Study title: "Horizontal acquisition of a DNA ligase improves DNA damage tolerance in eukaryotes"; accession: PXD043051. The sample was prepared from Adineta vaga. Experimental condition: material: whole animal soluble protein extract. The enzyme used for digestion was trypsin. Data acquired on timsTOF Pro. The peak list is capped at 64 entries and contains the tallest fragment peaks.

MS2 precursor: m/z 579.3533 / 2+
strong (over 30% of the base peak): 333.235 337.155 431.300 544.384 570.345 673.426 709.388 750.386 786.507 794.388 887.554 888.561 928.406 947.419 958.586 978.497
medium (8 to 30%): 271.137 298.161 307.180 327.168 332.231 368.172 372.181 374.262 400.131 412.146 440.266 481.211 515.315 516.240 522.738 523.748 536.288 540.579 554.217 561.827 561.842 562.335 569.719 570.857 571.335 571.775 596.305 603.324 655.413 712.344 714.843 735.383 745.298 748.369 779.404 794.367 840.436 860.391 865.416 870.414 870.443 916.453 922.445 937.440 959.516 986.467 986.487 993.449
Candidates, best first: {"QAATLEIVK[+57.0215]K": "70%", "QAATLEIVKK[+57.0215]": "5%"}
Measured neutral mass: 1156.692 Da
Fragment annotation (top candidate): y2 = 332.231; y3 = 431.300; y4 = 544.384; y5 = 673.426; y6 = 786.507; y7 = 887.554; y8 = 958.586; y9 2+ = 515.315; b3 = 271.137; b4 = 372.181; y5-H2O = 655.413; b6-H2O = 596.305; b7-H2O = 709.388; prec-H2O 2+ = 570.345